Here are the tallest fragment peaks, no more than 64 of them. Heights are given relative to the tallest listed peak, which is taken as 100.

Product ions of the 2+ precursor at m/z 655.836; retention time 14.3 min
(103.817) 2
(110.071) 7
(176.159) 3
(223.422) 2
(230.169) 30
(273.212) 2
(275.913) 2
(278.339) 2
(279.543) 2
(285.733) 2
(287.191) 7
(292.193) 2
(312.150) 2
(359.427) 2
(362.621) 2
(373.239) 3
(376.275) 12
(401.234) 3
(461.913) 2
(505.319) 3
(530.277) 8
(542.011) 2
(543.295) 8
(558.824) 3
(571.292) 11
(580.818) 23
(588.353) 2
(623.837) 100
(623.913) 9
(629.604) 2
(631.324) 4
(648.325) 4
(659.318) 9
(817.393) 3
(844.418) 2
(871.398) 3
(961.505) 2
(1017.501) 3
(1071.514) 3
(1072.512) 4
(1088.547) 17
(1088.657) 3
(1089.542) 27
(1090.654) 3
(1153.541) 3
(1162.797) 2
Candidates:
- [TMT6plex]-GNEEM[Oxidation]EK[TMT6plex] [90%]
Modifications: a TMT 6/10/11-plex tag on the N-terminus, oxidation on M5 and a TMT 6/10/11-plex tag on K7
Chemical formula: C48[13C]8H93N11[15N]2O20S
Monoisotopic mass: 1309.6590 Da
Share of listed intensity explained: 53%
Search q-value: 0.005
Protein: Beclin 1-associated autophagy-related key regulator (ATG14, Q6ZNE5)
Protein's organism: Homo sapiens
Peaks accounted for:
- 230.169: whole tag
- 287.191: b1
- 373.239: a2
- 376.275: y1
- 401.234: b2
- 505.319: y2
- 530.277: b3
- 588.353: y3-CH4SO
- 623.837: precursor-CH4SO²⁺
- 631.324: a4
- 659.318: b4
- 871.398: b6-CH4SO

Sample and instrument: This sample is of Homo sapiens origin. Experimental condition: strain: A549; material: cells; time: 3 days after transfection; medium: DMEM with 10% fetal calf serum; mixed conditions: siControl and siKMT9alpha knock-down, 4 replicates each. Digestion: trypsin. Spectra were recorded on Q Exactive using HCD fragmentation.